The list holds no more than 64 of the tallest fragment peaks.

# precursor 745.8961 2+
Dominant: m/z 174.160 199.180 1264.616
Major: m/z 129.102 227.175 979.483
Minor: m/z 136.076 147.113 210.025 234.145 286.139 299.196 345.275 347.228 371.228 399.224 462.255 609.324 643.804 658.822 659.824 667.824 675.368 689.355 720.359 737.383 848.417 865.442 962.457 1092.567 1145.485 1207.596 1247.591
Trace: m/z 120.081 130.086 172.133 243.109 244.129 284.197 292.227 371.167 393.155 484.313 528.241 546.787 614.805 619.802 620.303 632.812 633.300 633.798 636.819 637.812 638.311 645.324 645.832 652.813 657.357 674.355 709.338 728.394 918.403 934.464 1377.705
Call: LIGDINQQFDISK [very strong, 99%]
Modifications: none | Molecular formula: C66H107N17O22 | Theoretical neutral mass: 1489.7777 Da | Error: -0.0 ppm | Backbone bonds with an ion: 12 of 12 | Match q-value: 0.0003 | Organism: Candida albicans
Annotated peaks: y1 147.113, y2 234.145, y3 347.228, y4 462.255, y5 609.324, y6 737.383, y7 865.442, y8 979.483, y9 1092.567, y9 2+ 546.787, y10 1207.596, y11 1264.616, y11 2+ 632.812, y12 1377.705, y12 2+ 689.355, b2 227.175, b3 284.197, b4 399.224, y1-H2O 129.102, y1-NH3 130.086, y6-NH3 720.359, y7-NH3 848.417, y8-NH3 962.457, y11-NH3 1247.591, a2 199.180, a4 371.228, int. NQ 243.109, int. IGD 286.139, int. NQQ 371.167, imm. F 120.081

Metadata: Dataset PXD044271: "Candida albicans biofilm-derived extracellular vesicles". Organism: Candida albicans. Proteomic identification of proteins carried by extracellular vesicles isolated from 48-h biofilms of Candida albicans, used to study the vesicles' roles in caspofungin tolerance, biofilm detachment and proteolytic activity. The deposited run covers vesicles from strain SC5314. Digestion enzyme: trypsin. The peptides were measured on Q Exactive HF.